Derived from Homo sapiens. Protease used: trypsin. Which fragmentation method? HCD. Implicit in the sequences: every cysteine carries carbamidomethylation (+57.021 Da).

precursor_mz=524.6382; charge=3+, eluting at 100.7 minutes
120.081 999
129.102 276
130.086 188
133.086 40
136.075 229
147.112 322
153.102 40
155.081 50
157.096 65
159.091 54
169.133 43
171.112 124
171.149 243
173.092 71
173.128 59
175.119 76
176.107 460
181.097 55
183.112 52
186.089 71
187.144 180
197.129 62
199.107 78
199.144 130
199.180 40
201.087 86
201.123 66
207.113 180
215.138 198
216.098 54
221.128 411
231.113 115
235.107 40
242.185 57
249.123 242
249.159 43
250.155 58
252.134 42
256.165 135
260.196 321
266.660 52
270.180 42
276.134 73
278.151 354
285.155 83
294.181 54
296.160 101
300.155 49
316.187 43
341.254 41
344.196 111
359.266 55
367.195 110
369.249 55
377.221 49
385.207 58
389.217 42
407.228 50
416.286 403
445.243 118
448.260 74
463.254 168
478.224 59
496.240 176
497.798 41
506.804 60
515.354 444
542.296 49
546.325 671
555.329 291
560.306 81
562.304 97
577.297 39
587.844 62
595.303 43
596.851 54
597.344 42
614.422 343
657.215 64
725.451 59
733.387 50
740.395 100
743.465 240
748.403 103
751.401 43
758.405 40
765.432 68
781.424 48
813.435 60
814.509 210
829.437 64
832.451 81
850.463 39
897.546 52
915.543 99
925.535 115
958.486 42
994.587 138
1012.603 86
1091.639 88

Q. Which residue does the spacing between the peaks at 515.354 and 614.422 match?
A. The distance between the peaks is 99.068, which fits the residue mass of valine (V), 99.068.

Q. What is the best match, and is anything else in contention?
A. {"FTITPPTAQ[Deamidated]VVGVLK": 0.99}

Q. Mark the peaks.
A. y1 +K = 147.112, y2 +L = 260.196, y3 +V = 359.266, y4 +G = 416.286, y5 +V = 515.354, y6 +V = 614.422, y7 +Q[Deamidated] = 743.465, y8 +A = 814.509, y9 +T = 915.543, y10 +P = 1012.603, y10²⁺ = 506.804, y11²⁺ +P = 555.329, b2 +FT = 249.123, b4 +IT = 463.254, b5 +P = 560.306, b7 +PT = 758.405, b8 +A = 829.437, b9 +Q[Deamidated] = 958.486, y1-H2O = 129.102, y1-NH3 = 130.086, y2-H2O = 242.185, y3-H2O = 341.254, y9-H2O = 897.546, y10-H2O = 994.587, y10-H2O²⁺ = 497.798, y11-H2O = 1091.639, y11-H2O²⁺ = 546.325, y12-H2O²⁺ = 596.851, y12-NH3²⁺ = 597.344, b2-H2O = 231.113, b3-H2O = 344.196, b4-H2O = 445.243, b5-H2O = 542.296, b7-H2O = 740.395, a2 = 221.128, int TA-H2O = 155.081, int VG = 157.096, int TP-CO = 171.112, int VV-CO = 171.149, int TA = 173.092, int TP-H2O = 181.097, int TI-CO = 187.144, int TI-H2O = 197.129, int TP = 199.107, int VV = 199.144, int AQ[Deamidated] = 201.087, int TI = 215.138, int VVG = 256.165, int GVL = 270.180, int TPP-H2O = 278.151, int TPP = 296.160, int AQ[Deamidated]V = 300.155, int TIT = 316.187, int PPTA = 367.195, int VGVL = 369.249, int Q[Deamidated]VVG = 385.207, int PPTAQ[Deamidated] = 496.240, int PPTAQ[Deamidated]V = 595.303, imm. F = 120.081

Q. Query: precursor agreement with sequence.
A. Expected m/z 524.6396; deviation -2.7 ppm.

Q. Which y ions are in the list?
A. y1, y2, y3, y4, y5, y6, y7, y8, y9, y10 and y11.

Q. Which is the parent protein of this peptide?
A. F-actin-capping protein subunit alpha-1 (CAPZA1, P52907), residues 179 to 193.